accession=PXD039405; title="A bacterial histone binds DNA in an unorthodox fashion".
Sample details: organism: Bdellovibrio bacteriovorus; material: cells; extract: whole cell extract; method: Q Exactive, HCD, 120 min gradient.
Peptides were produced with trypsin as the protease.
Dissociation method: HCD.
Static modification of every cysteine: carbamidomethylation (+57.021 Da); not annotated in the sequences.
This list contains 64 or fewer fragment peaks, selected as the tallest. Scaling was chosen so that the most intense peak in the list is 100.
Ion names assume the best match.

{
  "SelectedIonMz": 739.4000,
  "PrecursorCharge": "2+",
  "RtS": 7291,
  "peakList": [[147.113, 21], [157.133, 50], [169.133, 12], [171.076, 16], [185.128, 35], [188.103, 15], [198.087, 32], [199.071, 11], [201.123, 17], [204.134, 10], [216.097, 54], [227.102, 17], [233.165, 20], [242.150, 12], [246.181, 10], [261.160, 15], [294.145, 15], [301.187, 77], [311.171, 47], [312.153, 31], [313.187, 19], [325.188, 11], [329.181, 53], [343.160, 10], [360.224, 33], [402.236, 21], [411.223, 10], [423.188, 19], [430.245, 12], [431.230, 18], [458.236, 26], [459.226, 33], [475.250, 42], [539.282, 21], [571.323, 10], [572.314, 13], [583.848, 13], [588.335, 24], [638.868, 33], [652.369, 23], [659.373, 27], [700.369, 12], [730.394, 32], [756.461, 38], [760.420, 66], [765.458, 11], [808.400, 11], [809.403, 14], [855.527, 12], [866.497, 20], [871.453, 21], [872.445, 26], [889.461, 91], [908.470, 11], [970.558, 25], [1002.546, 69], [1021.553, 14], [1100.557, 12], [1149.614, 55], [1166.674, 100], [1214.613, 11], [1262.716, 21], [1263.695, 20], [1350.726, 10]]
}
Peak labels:
147.11	y1 +K
246.18	y2 +V
360.22	y3 +N
475.25	y4 +D
588.34	y5 +I
659.37	y6 +A
760.42	y7 +T
889.46	y8 +E
1002.55	y9 +I
1149.61	y10 +F
216.10	b2 +QS
329.18	b3 +L
871.45	y8-H2O
198.09	b2-H2O
199.07	b2-NH3
311.17	b3-H2O
312.15	b3-NH3
458.24	b4-H2O
459.23	b4-NH3
571.32	b5-H2O
700.37	b6-H2O
872.45	b8-H2O
1100.56	b10-H2O
1214.61	b11-H2O
188.10	a2
301.19	a3
730.39	prec-H2O++
201.12	SL internal
233.17	LF-CO internal
261.16	LF internal
343.16	IDN internal
Peptide matches:
- QSLFIETAIDNVK (99%)
Explained intensity: 59%
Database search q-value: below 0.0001
Order taken from the database: Q1-S2
Probably mixed in: AIQPVDVGAILTPGK/2 at m/z 739.93, with b2 185.13, y2 204.13, b3 313.19, y4 402.24, y8 756.46, y9 855.53, y10 970.56, y12 1166.67